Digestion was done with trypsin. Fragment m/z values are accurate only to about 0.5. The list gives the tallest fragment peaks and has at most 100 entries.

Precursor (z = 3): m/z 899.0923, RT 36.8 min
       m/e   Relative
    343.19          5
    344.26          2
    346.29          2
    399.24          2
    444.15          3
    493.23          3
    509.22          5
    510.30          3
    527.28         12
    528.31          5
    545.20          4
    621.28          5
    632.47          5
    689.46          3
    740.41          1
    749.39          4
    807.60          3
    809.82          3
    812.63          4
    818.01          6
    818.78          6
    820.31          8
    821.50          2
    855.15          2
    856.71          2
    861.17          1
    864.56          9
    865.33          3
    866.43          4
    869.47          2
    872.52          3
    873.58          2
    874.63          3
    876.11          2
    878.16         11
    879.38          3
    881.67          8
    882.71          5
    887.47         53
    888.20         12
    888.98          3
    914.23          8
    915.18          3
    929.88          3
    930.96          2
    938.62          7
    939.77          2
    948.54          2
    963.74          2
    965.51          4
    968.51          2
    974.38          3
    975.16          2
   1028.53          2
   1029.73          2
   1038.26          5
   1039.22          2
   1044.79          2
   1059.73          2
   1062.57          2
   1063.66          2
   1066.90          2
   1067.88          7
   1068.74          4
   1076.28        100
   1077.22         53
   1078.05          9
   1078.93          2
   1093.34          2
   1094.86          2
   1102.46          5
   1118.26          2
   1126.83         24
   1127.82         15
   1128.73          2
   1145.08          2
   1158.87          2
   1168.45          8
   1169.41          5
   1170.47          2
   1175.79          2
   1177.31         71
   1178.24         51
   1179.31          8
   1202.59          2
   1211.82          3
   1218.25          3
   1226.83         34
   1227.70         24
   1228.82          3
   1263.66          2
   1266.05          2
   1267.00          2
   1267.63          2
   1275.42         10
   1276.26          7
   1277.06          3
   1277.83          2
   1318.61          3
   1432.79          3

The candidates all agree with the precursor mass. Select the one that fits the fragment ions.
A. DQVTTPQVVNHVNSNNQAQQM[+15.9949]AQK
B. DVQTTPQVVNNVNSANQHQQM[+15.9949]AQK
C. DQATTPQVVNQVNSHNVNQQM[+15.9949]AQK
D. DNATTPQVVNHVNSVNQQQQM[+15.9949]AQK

A. Looking at matched b and y ions, we get 32 for A, 22 for B, 13 for C and 12 for D.

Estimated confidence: highly likely
Annotation: 343.19 [b3], 444.15 [b4], 493.23 [y4], 527.28 [b5-H2O], 545.20 [b5], 621.28 [y5], 689.46 [y12++], 749.39 [y6], 807.60 [y14++], 820.31 [y7], 821.50 [y7 M+1], 864.56 [y15++], 869.47 [b8], 874.63 [b16++], 914.23 [y16++], 938.62 [b17++], 968.51 [b9], 1062.57 [y9], 1063.66 [y9 M+1], 1076.28 [y19++], 1126.83 [y20++], 1168.45 [y21-H2O++ or y21-NH3++], 1175.79 [b21++], 1177.31 [y21++], 1226.83 [y22++], 1263.66 [y11], 1275.42 [b23++], 1318.61 [b12], 1432.79 [b13]